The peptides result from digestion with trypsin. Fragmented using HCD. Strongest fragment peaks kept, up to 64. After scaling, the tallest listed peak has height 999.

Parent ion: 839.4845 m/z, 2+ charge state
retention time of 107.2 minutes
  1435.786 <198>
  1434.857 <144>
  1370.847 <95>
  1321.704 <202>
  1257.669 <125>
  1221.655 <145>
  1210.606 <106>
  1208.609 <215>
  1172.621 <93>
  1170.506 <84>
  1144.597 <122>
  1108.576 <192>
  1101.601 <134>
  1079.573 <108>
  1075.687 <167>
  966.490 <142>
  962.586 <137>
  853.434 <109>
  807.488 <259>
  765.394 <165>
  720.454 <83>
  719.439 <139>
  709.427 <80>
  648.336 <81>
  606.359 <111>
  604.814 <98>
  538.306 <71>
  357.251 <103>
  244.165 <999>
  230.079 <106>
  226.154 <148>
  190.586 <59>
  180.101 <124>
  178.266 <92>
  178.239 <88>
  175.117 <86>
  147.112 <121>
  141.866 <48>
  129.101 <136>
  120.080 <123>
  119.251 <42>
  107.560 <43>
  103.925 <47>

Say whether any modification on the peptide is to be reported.
Yes, specifically oxidation on M2.

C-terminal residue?
Lysine [K].

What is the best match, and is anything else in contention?
LM[Oxidation]NDILHLIEILPK (very strong, 99%)

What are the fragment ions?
{"147.112": "y1", "244.165": "y2", "357.251": "y3", "962.586": "y8", "1075.687": "y9", "709.427": "y12 2+", "853.434": "b7", "966.490": "b8", "1079.573": "b9", "1208.609": "b10", "604.814": "b10 2+", "1321.704": "b11", "129.101": "y1-H2O", "226.154": "y2-H2O"}